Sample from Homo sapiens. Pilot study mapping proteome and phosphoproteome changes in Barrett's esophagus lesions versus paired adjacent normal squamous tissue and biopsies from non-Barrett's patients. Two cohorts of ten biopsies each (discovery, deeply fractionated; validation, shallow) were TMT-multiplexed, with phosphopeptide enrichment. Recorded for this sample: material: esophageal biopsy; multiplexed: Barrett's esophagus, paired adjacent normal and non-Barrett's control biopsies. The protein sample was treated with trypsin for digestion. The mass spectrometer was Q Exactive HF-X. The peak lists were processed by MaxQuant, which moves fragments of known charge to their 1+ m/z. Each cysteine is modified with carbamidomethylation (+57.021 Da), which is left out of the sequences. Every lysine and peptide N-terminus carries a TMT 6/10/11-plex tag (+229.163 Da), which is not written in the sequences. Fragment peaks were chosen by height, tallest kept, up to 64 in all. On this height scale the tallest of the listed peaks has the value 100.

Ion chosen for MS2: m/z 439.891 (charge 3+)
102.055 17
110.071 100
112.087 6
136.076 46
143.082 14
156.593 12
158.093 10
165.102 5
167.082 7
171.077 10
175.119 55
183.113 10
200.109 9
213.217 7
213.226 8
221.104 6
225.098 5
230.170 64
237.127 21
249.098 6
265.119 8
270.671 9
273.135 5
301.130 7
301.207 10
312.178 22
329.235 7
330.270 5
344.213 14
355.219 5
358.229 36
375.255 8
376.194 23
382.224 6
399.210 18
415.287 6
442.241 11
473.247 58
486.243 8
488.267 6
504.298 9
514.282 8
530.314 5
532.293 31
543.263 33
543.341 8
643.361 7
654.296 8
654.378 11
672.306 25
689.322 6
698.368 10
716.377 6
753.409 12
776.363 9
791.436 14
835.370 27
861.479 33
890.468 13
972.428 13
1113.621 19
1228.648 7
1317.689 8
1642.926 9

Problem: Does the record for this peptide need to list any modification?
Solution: No.

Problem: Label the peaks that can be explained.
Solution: {"y1": 175.119, "y4": 376.194, "y5": 473.247, "y5++": 237.127, "y7": 689.322, "b1": 344.213, "b3": 532.293, "b5": 716.377, "y1-NH3": 158.093, "b3-H2O": 514.282, "b5-H2O": 698.368, "a3": 504.298, "E immonium": 102.055, "R-NH3 immonium": 112.087, "intact tag": 230.170}

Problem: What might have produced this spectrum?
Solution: NSTPSEPGSGR
P(correct): 99%
Next best: n/a

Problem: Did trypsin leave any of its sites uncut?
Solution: Missed sites: 0.

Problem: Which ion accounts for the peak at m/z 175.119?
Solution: Peak at m/z 175.119, assigned y1: the last residue (R), charge 1+.

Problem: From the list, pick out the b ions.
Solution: b1, b3 and b5.